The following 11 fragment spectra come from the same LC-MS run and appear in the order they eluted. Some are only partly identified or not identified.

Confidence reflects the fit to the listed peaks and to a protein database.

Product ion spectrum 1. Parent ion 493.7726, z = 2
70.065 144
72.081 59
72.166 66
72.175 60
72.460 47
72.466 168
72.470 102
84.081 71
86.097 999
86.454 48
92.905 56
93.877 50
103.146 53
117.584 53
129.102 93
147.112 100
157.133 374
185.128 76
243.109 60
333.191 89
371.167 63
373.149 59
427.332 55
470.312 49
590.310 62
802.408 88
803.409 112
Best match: LAGGQQVWK - 0.90
Molecular formula: C45H71N13O12
Theoretical neutral mass: 985.5345 Da
From protein: Corrinoid adenosyltransferase (yvqK, A0A0K2GBC6)
Observed mass: 985.531 Da
Peak identities: {"72.08": "imm. V", "84.08": "imm. K-NH3", "86.10": "imm. L/I", "129.10": "y1-H2O+", "147.11": "y1+", "157.13": "a2+", "185.13": "b2+", "243.11": "internal GGQ", "333.19": "y2+", "371.17": "internal GGQQ", "802.41": "y7+"}

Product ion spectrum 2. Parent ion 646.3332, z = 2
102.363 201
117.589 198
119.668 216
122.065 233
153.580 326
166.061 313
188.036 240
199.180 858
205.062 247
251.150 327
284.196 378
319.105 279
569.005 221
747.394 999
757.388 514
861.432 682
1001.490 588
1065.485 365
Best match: LLGM(+15.99)NPSTLSSR - 0.90
Molecular formula: C53H94N16O19S
Theoretical neutral mass: 1290.6602 Da
From protein: DNA-binding protein Fis / transcriptional regulator, Fis family (NITMOv2_0458, A0A0K2G7P6)
Observed mass: 1290.652 Da
Peak identities: {"199.18": "a2+", "284.20": "b3+", "319.11": "internal GM(+15.99)N", "747.39": "y7+", "861.43": "y8+", "1065.49": "y10+"}

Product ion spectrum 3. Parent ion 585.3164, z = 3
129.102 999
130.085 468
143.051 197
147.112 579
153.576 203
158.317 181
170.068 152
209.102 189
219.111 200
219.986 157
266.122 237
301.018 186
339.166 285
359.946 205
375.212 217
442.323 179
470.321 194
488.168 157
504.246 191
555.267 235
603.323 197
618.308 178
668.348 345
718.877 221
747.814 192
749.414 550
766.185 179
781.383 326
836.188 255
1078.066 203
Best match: FAAHQLVTHPTGTFVK - 0.90
Molecular formula: C82H124N22O21
Theoretical neutral mass: 1752.9311 Da
From protein: Lipopolysaccharide core biosynthesis glycosyltransferase KdtX (kdtX, A0A0K2GG56)
Observed mass: 1752.927 Da
Peak identities: {"129.10": "y1-H2O+", "130.09": "y1-NH3+", "147.11": "y1+", "219.11": "b2+", "375.21": "y7++", "504.25": "internal PTGTF", "555.27": "b5+", "668.35": "b6+", "749.41": "y7+"}

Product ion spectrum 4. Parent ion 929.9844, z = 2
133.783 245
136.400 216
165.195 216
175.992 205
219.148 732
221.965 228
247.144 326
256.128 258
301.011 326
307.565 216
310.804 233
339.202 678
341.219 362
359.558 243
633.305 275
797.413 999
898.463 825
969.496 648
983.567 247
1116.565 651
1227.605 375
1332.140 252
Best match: FVTGPLQFATPEHTSVK - 0.90
Molecular formula: C86H131N21O25
Theoretical neutral mass: 1857.9625 Da
From protein: DUF5666 domain-containing protein (NITMOv2_4586, A0A0K2GJD1)
Observed mass: 1857.954 Da
Peak identities: {"219.15": "a2+", "247.14": "b2+", "256.13": "internal TGP", "339.20": "internal PLQ", "797.41": "y7+", "898.46": "y8+", "969.50": "y9+", "1116.57": "y10+", "1227.61": "y11-NH3+"}

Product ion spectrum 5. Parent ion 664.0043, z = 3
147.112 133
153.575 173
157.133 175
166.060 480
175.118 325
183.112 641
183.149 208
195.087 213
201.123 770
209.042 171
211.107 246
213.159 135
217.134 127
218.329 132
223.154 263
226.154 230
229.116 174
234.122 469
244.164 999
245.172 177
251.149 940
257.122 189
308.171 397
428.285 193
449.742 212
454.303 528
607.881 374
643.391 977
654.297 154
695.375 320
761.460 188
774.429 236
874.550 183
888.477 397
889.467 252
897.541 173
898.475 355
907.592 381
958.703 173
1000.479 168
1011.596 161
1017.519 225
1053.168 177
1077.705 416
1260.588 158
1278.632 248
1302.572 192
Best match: EVELKNPYENMGAQLVR - 0.90
Molecular formula: C86H140N24O28S
Theoretical neutral mass: 1988.9990 Da
From protein: Chaperonin GroEL (groEL, A0A0K2G9S5)
Observed mass: 1988.991 Da
Peak identities: {"175.12": "y1+", "201.12": "a2+", "211.11": "b2-H2O+", "229.12": "b2+", "257.12": "internal GAQ", "643.39": "y6+", "695.38": "b6-H2O+", "774.43": "y7+", "888.48": "y8+", "1000.48": "y9-NH3+", "1017.52": "y9+", "1260.59": "y11-NH3+"}
Looks chimeric with: IHGILVQLPLPK (2+, m/z 664.42): y1+ 147.11, y2+ 244.16, b2+ 251.15, b3+ 308.17, y4+ 454.30, b8+ 874.55, y10+ 1077.71

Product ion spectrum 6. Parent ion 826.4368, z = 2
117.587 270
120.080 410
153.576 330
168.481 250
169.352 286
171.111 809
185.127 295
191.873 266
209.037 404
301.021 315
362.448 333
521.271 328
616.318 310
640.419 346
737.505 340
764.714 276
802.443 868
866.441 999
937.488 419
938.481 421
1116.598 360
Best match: VAISTSGVAPALSGFM(+15.99)K - 0.90
Molecular formula: C73H122N18O23S
Theoretical neutral mass: 1650.8651 Da
From protein: precorrin-2 dehydrogenase (NITMOv2_1745, A0A0K2GB39)
Observed mass: 1650.859 Da
Peak identities: {"120.08": "imm. F", "171.11": "b2+", "521.27": "y5-CH4SO+", "616.32": "b7+", "802.44": "y8-CH4SO+", "866.44": "y8+", "937.49": "y9+", "1116.60": "y12-CH4SO+"}

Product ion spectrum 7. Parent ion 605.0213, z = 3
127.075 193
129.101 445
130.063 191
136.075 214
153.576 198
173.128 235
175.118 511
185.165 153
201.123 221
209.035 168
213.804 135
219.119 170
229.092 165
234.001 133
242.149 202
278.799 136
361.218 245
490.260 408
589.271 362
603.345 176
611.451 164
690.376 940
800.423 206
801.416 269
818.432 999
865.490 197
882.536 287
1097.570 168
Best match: KLSLIVNNLQSLESVR - 0.90
Molecular formula: C79H141N23O25
Theoretical neutral mass: 1812.0469 Da
From protein: DUF86 domain-containing protein (NITMOv2_2742, A0A0K2GEW4)
Observed mass: 1812.042 Da
Peak identities: {"173.13": "internal LS-CO", "175.12": "y1+", "201.12": "internal LS", "229.09": "internal NN", "242.15": "internal LQ", "361.22": "y3+", "490.26": "y4+", "603.35": "y5+", "690.38": "y6+", "800.42": "y7-H2O+", "818.43": "y7+", "882.54": "b8+"}

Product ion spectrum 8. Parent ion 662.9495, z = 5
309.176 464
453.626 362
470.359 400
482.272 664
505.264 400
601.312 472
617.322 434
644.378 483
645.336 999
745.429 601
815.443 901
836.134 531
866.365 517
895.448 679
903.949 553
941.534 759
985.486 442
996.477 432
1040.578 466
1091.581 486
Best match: LRPDYIGFGPIFKPGSKEDHDPVTGIEGLR - 0.60
Observed mass: 3309.711 Da
Peak identities: {"482.27": "b4+", "644.38": "y6+", "645.34": "b5+", "745.43": "y7+", "815.44": "b7+", "895.45": "y17-NH3++", "903.95": "y17++", "941.53": "y9+"}

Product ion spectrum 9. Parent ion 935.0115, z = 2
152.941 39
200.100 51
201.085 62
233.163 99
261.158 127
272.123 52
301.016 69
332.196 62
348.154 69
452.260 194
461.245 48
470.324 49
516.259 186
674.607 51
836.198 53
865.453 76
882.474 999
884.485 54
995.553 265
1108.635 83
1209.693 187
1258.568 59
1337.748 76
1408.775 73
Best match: LFAEAQTLIPGGVNSPVR - 0.90
Molecular formula: C84H137N23O25
Theoretical neutral mass: 1868.0156 Da
From protein: Glutamate-1-semialdehyde 2,1-aminomutase (hemL, A0A0K2GJ57)
Observed mass: 1868.008 Da
Peak identities: {"200.10": "internal AQ", "201.09": "internal AE", "233.16": "a2+", "261.16": "b2+", "272.12": "internal AEA", "332.20": "b3+", "348.15": "internal FAE", "461.25": "b4+", "865.45": "y9-NH3+", "882.47": "y9+", "995.55": "y10+", "1108.64": "y11+", "1209.69": "y12+", "1337.75": "y13+", "1408.78": "y14+"}

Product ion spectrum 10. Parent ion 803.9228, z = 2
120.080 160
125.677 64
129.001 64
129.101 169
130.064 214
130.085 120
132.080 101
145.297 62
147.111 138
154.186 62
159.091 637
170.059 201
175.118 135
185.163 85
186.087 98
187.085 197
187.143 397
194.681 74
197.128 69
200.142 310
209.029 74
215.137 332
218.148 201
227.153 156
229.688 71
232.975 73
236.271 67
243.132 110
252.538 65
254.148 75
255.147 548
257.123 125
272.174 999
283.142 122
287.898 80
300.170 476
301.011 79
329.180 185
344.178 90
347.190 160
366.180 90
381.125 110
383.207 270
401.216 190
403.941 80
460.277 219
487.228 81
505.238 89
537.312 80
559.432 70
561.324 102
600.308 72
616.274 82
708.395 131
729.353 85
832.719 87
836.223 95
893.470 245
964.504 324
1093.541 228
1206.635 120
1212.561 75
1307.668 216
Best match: WLTLEAGQFTIEAK - 0.99
Molecular formula: C75H115N17O22
Theoretical neutral mass: 1605.8403 Da
Observed mass: 1605.831 Da
Peak identities: {"120.08": "imm. F", "129.10": "y1-H2O+", "130.09": "y1-NH3+", "147.11": "y1+", "159.09": "imm. W", "186.09": "internal GQ", "187.14": "internal LT-CO", "197.13": "internal LT-H2O", "215.14": "internal LT", "218.15": "y2+", "243.13": "internal LE", "257.12": "internal AGQ", "272.17": "a2+", "300.17": "b2+", "329.18": "y3-H2O+", "344.18": "internal TLE", "347.19": "y3+", "383.21": "b3-H2O+", "401.22": "b3+", "460.28": "y4+", "561.32": "y5+", "708.40": "y6+", "893.47": "y8+", "964.50": "y9+", "1093.54": "y10+", "1206.64": "y11+", "1307.67": "y12+"}

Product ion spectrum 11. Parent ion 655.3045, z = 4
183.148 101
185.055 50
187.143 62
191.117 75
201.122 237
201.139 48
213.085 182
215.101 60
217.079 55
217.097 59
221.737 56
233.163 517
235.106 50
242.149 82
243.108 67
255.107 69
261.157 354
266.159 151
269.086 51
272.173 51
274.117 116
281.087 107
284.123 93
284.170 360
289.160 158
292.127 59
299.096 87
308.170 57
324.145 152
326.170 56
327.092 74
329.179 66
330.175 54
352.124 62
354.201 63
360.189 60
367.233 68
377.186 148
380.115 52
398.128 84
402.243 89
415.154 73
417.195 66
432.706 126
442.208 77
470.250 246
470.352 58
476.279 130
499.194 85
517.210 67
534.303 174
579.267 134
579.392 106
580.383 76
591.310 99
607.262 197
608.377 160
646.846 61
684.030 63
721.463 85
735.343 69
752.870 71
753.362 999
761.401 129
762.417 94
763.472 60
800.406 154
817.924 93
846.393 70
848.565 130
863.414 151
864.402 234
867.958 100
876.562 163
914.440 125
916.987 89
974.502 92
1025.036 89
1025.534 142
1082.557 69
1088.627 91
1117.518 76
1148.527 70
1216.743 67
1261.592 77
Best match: GDGNAFNLKDDWGFSIQPADWHK - 0.60
Observed mass: 2617.189 Da
Peak identities: {"243.11": "internal GNA", "266.16": "y2-H2O+", "274.12": "internal GFS-H2O", "284.12": "internal PAD", "284.17": "y2+", "292.13": "internal GFS", "327.09": "b4-NH3+", "329.18": "internal SIQ", "377.19": "y6++", "398.13": "b5-NH3+", "415.15": "b5+", "432.71": "y7-NH3++", "470.25": "y3+", "607.26": "internal PADWH", "735.34": "y18+++", "753.36": "y6+", "863.41": "y7-H2O+", "864.40": "y7-NH3+"}

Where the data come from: Sample origin: Nitrospira moscoviensis. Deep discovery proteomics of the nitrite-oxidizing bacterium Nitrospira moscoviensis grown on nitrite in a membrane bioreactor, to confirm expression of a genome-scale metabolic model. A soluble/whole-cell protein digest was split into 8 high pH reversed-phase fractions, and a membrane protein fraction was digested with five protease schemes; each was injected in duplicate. Recorded for this sample: run type: fraction series; strain: M-1; genome: NZ_CP011801.1; material: cells; medium: NOB mineral salts medium with nitrite; setting: membrane bioreactor, steady state; extract: soluble protein fraction, high pH reversed-phase fractionated; fraction: high pH fraction 7. Peptides were produced with trypsin as the protease. Spectra from Q Exactive.